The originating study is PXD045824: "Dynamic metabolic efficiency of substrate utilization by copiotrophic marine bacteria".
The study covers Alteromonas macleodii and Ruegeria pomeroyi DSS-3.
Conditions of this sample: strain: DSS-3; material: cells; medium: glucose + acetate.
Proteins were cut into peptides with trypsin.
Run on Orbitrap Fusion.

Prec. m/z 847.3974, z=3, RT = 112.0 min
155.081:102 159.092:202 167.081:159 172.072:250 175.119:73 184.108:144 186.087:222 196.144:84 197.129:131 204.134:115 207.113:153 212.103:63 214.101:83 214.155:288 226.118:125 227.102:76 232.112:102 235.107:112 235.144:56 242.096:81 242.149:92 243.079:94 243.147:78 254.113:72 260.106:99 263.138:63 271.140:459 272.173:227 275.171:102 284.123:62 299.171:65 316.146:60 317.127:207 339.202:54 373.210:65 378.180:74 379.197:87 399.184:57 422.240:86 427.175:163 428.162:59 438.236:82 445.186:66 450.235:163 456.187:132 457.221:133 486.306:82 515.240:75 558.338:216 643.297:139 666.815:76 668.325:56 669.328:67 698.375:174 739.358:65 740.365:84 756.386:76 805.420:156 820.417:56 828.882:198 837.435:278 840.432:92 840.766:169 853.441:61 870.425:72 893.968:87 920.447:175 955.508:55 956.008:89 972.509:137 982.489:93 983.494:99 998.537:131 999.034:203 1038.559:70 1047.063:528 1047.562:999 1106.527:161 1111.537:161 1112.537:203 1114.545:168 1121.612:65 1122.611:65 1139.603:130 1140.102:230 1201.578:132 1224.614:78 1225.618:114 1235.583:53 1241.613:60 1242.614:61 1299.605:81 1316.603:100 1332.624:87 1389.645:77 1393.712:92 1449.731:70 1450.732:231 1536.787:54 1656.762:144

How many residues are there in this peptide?
23 amino acid residues.

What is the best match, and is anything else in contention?
NGVWIGQEPGWDSPFNLGAHC[+57.0215]AK 99%

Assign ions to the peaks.
b3 (271.140) | b2 (172.072) | imm. W (159.092) | y15^2+ (828.882) | y10 (1114.545) | y15 (1656.762) | y6 (643.297) | b4 (457.221) | y11 (1201.578) | y12 (1316.603) | a3 (243.147) | y7 (756.386) | y4 (515.240) | y3 (378.180) | b3-NH3 (254.113) | y8 (870.425) | y7-NH3 (739.358)

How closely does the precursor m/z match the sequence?
Theoretical m/z = 847.3974, thus error = 0.0 ppm.

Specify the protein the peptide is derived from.
Formate dehydrogenase, alpha subunit, putative (SPO1796, Q5LSH2, Ruegeria pomeroyi), residues 88 to 110.